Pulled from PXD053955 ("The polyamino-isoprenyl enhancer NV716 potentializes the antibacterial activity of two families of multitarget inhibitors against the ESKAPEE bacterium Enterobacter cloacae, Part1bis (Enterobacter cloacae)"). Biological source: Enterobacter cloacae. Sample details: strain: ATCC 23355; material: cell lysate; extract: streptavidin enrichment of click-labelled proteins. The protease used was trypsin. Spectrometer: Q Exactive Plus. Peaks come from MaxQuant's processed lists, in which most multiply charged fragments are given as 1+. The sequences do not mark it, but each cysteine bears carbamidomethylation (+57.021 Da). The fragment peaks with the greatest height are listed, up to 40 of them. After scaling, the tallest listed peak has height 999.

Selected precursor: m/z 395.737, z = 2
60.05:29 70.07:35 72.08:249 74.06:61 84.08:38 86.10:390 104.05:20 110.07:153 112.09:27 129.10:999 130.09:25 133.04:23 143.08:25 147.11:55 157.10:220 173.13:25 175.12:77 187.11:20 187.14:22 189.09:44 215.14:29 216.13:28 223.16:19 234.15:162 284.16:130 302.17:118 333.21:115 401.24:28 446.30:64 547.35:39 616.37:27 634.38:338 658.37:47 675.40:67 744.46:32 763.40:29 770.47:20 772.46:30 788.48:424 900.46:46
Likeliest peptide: GVSTIVSK [99%]
PTMs: none; Intensity explained: 74%; Cleavages seen: 6 of 7; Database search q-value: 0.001; Order taken from the database: G1-V2
Peak identities: 60.05 (imm(S)), 72.08 (imm(V)), 74.06 (imm(T)), 84.08 (imm(K-NH3)), 86.10 (imm(L/I)), 129.10 (a2), 130.09 (y1-NH3), 147.11 (y1), 157.10 (b2), 187.11 (int(VS)), 189.09 (int(ST)), 215.14 (y4-NH3 2+), 216.13 (a3), 234.15 (y2), 284.16 (int(STI-H2O)), 302.17 (int(STI)), 333.21 (y3), 401.24 (int(VSTI)), 446.30 (y4), 547.35 (y5), 616.37 (y6-H2O), 634.38 (y6)